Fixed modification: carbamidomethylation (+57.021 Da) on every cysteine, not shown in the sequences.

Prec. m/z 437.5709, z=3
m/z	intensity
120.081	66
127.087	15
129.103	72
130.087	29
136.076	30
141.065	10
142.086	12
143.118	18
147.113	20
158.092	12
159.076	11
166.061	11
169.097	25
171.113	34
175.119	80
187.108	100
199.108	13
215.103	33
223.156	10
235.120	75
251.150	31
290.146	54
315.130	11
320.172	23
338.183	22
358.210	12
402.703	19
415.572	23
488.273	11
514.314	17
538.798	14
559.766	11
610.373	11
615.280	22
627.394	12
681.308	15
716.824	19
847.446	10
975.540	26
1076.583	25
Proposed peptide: HPTGGSFIRPNK
Conf.: almost certain, 99%
PTMs: none; Chemical formula: C58H91N19O16; Theoretical neutral mass: 1309.6891 Da; Error: +1.3 ppm; Matched intensity: 36%; Cleavages seen: 6 of 11; Protein match: Tubulin-specific chaperone E (TBCE, Q15813); Location: 63-74; Organism: Homo sapiens; Neutral mass: 1309.691 Da; Order not shown by the fragments: H1-P2, G4-F7, P10-N11
Annotated peaks:
120.081	66	imm. F
127.087	15	?
129.103	72	y1-H2O
130.087	29	y1-NH3
136.076	30	?
141.065	10	?
142.086	12	?
143.118	18	?
147.113	20	y1
158.092	12	?
159.076	11	?
166.061	11	?
169.097	25	?
171.113	34	?
175.119	80	?
187.108	100	?
199.108	13	?
215.103	33	?
223.156	10	?
235.120	75	b2
251.150	31	?
290.146	54	?
315.130	11	?
320.172	23	?
338.183	22	?
358.210	12	y3
402.703	19	?
415.572	23	?
488.273	11	y9^2
514.314	17	y4
538.798	14	y10^2
559.766	11	?
610.373	11	y5-NH3
615.280	22	?
627.394	12	y5
681.308	15	?
716.824	19	?
847.446	10	?
975.540	26	y9
1076.583	25	y10

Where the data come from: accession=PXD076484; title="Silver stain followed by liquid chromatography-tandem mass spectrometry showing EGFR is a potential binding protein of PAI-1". Material from Homo sapiens was analysed. Conditions of this sample: strain: Panc-1; material: pancreatic ductal adenocarcinoma cells; treatment: pull-down with bait Flag-PAI-1; extract: anti-Flag immunoprecipitate. Protease used: trypsin. Data were collected with HCD fragmentation on Q Exactive Plus.